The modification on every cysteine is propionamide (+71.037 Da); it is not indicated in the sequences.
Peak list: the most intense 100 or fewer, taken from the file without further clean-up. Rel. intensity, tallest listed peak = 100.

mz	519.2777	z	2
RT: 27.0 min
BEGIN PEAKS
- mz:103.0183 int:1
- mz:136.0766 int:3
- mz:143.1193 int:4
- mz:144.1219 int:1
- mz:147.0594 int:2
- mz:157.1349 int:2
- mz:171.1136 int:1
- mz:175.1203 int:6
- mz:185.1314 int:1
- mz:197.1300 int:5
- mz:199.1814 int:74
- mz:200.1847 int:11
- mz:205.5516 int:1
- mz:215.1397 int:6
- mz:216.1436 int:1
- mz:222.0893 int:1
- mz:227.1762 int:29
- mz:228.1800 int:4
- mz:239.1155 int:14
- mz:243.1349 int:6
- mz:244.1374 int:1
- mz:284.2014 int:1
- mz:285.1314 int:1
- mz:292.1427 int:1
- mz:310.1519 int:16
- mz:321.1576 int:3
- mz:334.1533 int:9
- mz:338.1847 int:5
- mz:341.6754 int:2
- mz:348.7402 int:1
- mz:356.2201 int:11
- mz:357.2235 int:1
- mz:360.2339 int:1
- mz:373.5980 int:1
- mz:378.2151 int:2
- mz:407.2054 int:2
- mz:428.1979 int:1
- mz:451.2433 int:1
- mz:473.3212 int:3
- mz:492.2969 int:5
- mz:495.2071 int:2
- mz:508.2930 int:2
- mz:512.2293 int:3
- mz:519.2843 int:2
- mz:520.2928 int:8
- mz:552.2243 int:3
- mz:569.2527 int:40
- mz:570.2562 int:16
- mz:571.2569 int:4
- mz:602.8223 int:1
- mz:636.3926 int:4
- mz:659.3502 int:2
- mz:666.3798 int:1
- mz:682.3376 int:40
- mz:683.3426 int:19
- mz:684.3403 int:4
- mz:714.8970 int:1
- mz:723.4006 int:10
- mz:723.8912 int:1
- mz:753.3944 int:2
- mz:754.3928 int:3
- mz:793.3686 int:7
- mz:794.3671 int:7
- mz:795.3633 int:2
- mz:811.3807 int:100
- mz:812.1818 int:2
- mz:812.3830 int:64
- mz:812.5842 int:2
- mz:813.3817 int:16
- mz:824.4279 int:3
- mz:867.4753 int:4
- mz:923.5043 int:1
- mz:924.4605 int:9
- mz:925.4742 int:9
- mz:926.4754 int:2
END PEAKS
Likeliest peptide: LIEIGCYR, 0.99
Modifications: only the fixed ones | Molecular formula: C46H76N12O13S | Precursor mass error: +3.2 ppm | Matched intensity: 79% | Bond coverage: 7 of 7 | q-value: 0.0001 | Stretches of unproven order: none
Labelled peaks: 175.1203 is y1, 338.1847 is y2, 512.2293 is y3, 569.2527 is y4, 285.1314 is y4++, 682.3376 is y5, 341.6754 is y5++, 811.3807 is y6, 924.4605 is y7, 227.1762 is b2, 356.2201 is b3, 321.1576 is y2-NH3, 495.2071 is y3-NH3, 552.2243 is y4-NH3, 793.3686 is y6-H2O, 199.1814 is a2, 143.1193 is int. IG-CO, 171.1136 is int. IG, 215.1397 is int. IE-CO, 243.1349 is int. IE, 136.0766 is Y immonium, 200.1847 is a2 isotope, 216.1436 is int. IE-CO isotope, 228.1800 is b2 isotope, 244.1374 is int. IE isotope, 357.2235 is b3 isotope, 570.2562 is y4 isotope, 571.2569 is y4 2nd isotope, 683.3426 is y5 isotope, 684.3403 is y5 2nd isotope, 794.3671 is y6-H2O isotope, 795.3633 is y6-H2O 2nd isotope, 812.3830 is y6 isotope, 813.3817 is y6 2nd isotope

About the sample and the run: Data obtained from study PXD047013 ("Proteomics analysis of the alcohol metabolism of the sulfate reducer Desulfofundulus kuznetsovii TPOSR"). Material from Desulfofundulus sp. TPOSR was analysed. Sample details: strain: TPOSR (DSM 110707); genome: GCF_011393055.1; material: cells; treatment: lactate (20 mM) as electron donor; time: mid-exponential phase. The protease used was trypsin. Fragmentation: HCD; instrument: Orbitrap Exploris 480.